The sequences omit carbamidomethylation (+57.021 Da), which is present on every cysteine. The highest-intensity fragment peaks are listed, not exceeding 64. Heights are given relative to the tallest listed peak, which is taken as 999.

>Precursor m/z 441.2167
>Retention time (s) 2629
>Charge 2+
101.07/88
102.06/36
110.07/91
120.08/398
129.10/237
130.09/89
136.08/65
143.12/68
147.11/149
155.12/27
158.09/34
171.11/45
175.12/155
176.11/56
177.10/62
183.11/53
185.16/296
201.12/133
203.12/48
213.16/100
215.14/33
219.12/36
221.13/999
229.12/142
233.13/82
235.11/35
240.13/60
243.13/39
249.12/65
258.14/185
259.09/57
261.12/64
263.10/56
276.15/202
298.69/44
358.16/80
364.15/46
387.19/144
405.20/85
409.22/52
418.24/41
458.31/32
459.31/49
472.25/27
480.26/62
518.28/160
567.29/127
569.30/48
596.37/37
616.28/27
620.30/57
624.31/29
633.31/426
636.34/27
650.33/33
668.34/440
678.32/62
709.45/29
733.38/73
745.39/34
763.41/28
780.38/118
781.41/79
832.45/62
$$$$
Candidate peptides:
- TFDLEEK: 90%
- TFDIEEK: 10%
Mods: none; Elemental formula: C39H60N8O15; Calculated monoisotopic mass: 880.4178 Da; Bonds covered: 6 of 6
Ions assigned under the best match: 221.13: a2, 633.31: y5, 120.08: imm. F, 129.10: y1-18, 276.15: y2, 258.14: y2-18, 518.28: y4, 147.11: y1, 387.19: y3-18, 229.12: internal DL, 201.12: internal DL-28, 780.38: y6, 130.09: y1-17, 405.20: y3, 358.16: internal DLE, 249.12: b2, 259.09: internal EE, 263.10: internal FD, 364.15: b3, 243.13: internal LE, 102.06: imm. E, 235.11: internal FD-28, 215.14: internal LE-28, 616.28: y5-17
Probably co-isolated: VLTSAFSR/2 at m/z 440.75, with 175.12: y1, 213.16: b2, 409.22: y3, 480.26: y4, 567.29: y5, 668.34: y6

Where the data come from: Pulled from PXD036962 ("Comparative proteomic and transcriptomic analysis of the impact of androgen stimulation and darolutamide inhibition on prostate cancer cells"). In terms of species, the sample is from Homo sapiens. VCaP cells lysed in 5% SDS, trypsin digestion (S-trap), high-pH reverse phase fractionation into 6 fractions, 2 h nanoLC-MS/MS on Q Exactive Plus, label-free quantification with MaxQuant. Sample details: strain: VCaP; material: prostate cancer cell line. Proteins were digested with trypsin. Spectra were acquired by HCD fragmentation; the instrument was Q Exactive Plus.